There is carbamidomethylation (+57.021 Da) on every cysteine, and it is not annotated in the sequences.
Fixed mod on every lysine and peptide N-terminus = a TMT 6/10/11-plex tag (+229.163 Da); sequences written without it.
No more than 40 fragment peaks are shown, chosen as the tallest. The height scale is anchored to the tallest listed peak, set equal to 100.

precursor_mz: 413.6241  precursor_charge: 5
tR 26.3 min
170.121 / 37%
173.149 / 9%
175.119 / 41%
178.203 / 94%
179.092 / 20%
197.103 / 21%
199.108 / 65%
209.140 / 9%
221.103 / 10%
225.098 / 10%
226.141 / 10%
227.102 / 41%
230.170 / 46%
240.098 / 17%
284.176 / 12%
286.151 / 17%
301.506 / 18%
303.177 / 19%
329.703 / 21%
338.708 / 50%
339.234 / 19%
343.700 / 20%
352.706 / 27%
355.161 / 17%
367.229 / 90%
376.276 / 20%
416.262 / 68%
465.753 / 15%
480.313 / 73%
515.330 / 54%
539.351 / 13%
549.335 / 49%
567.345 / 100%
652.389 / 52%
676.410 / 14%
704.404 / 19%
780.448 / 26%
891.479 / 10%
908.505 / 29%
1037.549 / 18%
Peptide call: HLSHPEPEQQHVIQR
Confidence in the match: very high, 99%
Other possibilities: n/a
PTMs: only the fixed ones
Elemental formula: C87[13C]4H143N28[15N]O26
Calculated mass: 2063.0864 Da
Mass error: -1.1 ppm
Share of listed intensity explained: 76%
Precursor neutral mass: 2063.084 Da
Explained peaks:
170.121 / 37% "n/a"
173.149 / 9% "n/a"
175.119 / 41% "y1"
178.203 / 94% "n/a"
179.092 / 20% "n/a"
197.103 / 21% "SH-CO internal"
199.108 / 65% "PE-CO internal"
209.140 / 9% "n/a"
221.103 / 10% "n/a"
225.098 / 10% "SH internal"
226.141 / 10% "n/a"
227.102 / 41% "PE internal"
230.170 / 46% "tag ion"
240.098 / 17% "n/a"
284.176 / 12% "b3²⁺"
286.151 / 17% "y2-NH3"
301.506 / 18% "n/a"
303.177 / 19% "y2"
329.703 / 21% "n/a"
338.708 / 50% "n/a"
339.234 / 19% "a1"
343.700 / 20% "b4-H2O²⁺"
352.706 / 27% "b4²⁺"
355.161 / 17% "PEQ internal"
367.229 / 90% "b1"
376.276 / 20% "n/a"
416.262 / 68% "y3"
465.753 / 15% "b6²⁺"
480.313 / 73% "b2"
515.330 / 54% "y4"
539.351 / 13% "a3"
549.335 / 49% "b3-H2O"
567.345 / 100% "b3"
652.389 / 52% "y5"
676.410 / 14% "a4"
704.404 / 19% "b4"
780.448 / 26% "y6"
891.479 / 10% "y7-NH3"
908.505 / 29% "y7"
1037.549 / 18% "y8"

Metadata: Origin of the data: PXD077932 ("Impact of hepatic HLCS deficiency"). Species sampled: Mus musculus. Recorded for this sample: run type: fraction series; material: liver; genotype: Hlcs floxed; time: 24 h fasted; tmt mix: eGFP-injected control and iCre-injected Hlcs liver knockout; fraction: 23. Proteolytic enzyme: trypsin. The mass spectrometer used was Orbitrap Fusion Lumos, with HCD as the fragmentation method.